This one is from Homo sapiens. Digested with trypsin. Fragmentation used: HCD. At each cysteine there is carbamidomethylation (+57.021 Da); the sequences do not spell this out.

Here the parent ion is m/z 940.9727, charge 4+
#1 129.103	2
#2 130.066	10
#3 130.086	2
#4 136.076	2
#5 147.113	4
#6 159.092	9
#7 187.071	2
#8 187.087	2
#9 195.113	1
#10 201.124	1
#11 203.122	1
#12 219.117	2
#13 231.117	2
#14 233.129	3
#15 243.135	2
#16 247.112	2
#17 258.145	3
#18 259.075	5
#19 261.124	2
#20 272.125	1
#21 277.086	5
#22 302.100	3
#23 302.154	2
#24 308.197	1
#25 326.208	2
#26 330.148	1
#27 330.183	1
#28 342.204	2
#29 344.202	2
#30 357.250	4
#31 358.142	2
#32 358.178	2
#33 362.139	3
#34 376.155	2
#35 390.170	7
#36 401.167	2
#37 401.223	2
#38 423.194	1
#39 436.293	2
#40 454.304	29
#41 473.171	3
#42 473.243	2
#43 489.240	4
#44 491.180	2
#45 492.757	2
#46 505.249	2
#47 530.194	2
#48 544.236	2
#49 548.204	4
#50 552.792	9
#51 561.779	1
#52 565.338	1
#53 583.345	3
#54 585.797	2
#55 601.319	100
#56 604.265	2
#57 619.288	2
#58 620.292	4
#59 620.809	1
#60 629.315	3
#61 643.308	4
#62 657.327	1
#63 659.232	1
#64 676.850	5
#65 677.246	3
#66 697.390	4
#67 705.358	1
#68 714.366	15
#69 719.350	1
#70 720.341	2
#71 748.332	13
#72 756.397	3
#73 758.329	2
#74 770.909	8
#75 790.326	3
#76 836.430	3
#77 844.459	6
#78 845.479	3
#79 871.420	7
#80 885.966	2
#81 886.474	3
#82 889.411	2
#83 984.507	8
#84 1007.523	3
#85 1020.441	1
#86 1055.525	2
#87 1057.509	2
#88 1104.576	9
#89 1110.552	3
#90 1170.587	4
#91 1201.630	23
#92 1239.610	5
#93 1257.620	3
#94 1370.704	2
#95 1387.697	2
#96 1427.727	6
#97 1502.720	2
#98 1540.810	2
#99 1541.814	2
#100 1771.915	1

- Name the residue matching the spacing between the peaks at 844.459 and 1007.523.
  The gap comes to 163.064. The residue that fits is tyrosine (Y), residue mass 163.063.

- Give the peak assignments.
  147.11: y1, 357.25: y3, 454.30: y4, 583.35: y5, 697.39: y6, 844.46: y7, 1007.52: y8, 1104.58: y9, 552.79: y9++, 1201.63: y10, 601.32: y10++, 1387.70: y12, 1502.72: y13, 657.33: b6, 756.40: b7, 871.42: b8, 984.51: b9, 1170.59: b10, 1257.62: b11, 1370.70: b12, 1427.73: b13, 1540.81: b14, 129.10: y1-H2O, 130.09: y1-NH3, 436.29: y4-H2O, 565.34: y5-H2O, 1239.61: b11-H2O, 187.07: int(GE), 195.11: int(PP), 201.12: int(SL), 203.12: int(MV-CO), 219.12: int(M(ox)V-CO), 231.12: int(MV), 233.13: int(PY-CO), 243.14: int(IE), 247.11: int(M(ox)V), 258.15: int(SLG), 259.08: int(EM(ox)-H2O), 261.12: int(PY), 272.13: int(VDG), 277.09: int(EM(ox)), 302.10: int(DGE), 302.15: int(GIM), 308.20: int(PPL), 342.20: int(VIE), 344.20: int(IMV), 358.14: int(EM(ox)V-H2O), 358.18: int(PPY), 362.14: int(M(ox)VD), 376.16: int(EM(ox)V), 390.17: int(IEM(ox)), 401.17: int(VDGE), 401.22: int(GIMV), 473.24: int(MVIE), 489.24: int(VIEM(ox)), 491.18: int(EM(ox)VD), 505.25: int(PPYF), 619.29: int(PPYFN), 643.31: int(PYGPEV), 748.33: int(PPYFNE), 136.08: immonium Y, 159.09: immonium W, 1541.81: b14 M+1

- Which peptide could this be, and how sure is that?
  LPYGPEVDIWSLGIMVIEM(ox)VDGEPPYFNEPPLK
Estimated confidence: 95%
Lower-ranked matches: none

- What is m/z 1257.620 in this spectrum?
  m/z 1257.620, ion b11, the first 11 residues (LPYGPEVDIWS), charge 1+.

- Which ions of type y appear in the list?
  y1, y3, y4, y5, y6, y7, y8, y9, y10, y12 and y13.